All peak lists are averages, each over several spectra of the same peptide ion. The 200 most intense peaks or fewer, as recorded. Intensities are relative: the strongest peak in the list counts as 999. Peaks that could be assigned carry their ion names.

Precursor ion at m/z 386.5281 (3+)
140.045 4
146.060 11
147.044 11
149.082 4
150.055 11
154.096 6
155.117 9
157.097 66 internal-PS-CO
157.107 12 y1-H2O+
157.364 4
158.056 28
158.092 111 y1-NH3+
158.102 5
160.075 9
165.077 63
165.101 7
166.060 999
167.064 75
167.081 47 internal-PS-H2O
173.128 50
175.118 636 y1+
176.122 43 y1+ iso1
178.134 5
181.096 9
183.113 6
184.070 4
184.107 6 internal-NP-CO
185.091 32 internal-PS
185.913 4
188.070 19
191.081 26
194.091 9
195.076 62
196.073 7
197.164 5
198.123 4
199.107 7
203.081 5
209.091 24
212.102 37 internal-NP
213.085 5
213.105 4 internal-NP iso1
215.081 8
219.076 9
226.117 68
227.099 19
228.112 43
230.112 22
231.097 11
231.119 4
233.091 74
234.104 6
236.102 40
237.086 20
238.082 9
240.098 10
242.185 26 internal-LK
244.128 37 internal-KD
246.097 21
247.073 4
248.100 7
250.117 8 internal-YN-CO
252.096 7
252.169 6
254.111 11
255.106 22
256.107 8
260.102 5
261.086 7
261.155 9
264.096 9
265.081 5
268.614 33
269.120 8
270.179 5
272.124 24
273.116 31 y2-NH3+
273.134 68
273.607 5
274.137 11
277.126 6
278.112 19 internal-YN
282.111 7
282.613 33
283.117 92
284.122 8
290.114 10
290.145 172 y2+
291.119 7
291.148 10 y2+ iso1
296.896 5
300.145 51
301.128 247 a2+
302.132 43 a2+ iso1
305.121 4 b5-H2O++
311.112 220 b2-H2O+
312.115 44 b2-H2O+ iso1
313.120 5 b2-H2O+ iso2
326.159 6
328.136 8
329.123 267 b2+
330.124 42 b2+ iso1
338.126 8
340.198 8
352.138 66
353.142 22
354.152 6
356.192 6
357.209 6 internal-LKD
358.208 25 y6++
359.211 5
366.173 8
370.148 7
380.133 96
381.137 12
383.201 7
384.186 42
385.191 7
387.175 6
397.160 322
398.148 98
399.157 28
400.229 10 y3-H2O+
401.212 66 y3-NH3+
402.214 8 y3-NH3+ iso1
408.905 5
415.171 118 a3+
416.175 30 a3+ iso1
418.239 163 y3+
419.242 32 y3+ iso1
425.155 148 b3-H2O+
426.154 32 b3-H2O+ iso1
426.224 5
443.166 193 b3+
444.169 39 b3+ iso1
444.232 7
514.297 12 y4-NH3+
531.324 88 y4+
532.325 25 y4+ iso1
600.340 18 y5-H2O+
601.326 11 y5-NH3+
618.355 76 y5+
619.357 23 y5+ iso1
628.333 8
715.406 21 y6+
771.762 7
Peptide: H[Formyl]YNPSLKDR
How sure: 0.99
Mods: formylation on H1; Formula: C50H76N16O16; Theoretical neutral mass: 1156.5625 Da

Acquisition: Note that fragmentation was by HCD.